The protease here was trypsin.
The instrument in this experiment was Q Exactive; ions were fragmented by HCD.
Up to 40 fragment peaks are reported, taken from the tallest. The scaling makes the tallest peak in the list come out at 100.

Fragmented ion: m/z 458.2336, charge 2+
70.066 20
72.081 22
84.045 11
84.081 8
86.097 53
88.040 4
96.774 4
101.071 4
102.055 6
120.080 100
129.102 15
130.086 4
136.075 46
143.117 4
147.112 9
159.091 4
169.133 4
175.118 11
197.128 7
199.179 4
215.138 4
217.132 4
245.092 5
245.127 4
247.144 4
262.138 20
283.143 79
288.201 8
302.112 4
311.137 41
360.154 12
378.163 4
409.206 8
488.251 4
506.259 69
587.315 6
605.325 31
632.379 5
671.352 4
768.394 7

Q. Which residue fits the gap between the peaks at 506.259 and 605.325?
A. The gap equals 99.066 and corresponds to valine (V), which has a residue mass of 99.068.

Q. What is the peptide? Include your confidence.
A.
1) FYVPFDK: very strong

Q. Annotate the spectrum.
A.
| m/z | ion |
|---|---|
| 120.080 | immonium F |
| 283.143 | a2 |
| 506.259 | y4 |
| 136.075 | immonium Y |
| 311.137 | b2 |
| 605.325 | y5 |
| 72.081 | immonium V |
| 262.138 | y2 |
| 70.066 | immonium P |
| 129.102 | y1-H2O |
| 360.154 | int PFD |
| 147.112 | y1 |
| 84.081 | immonium K-NH3 |
| 409.206 | y3 |
| 768.394 | y6 |
| 197.128 | int VP |
| 587.315 | y5-H2O |
| 169.133 | int VP-CO |
| 488.251 | y4-H2O |
| 245.127 | int PF |
| 130.086 | y1-NH3 |
| 88.040 | immonium D |
| 217.132 | int PF-CO |

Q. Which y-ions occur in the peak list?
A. y1, y2, y3, y4, y5 and y6.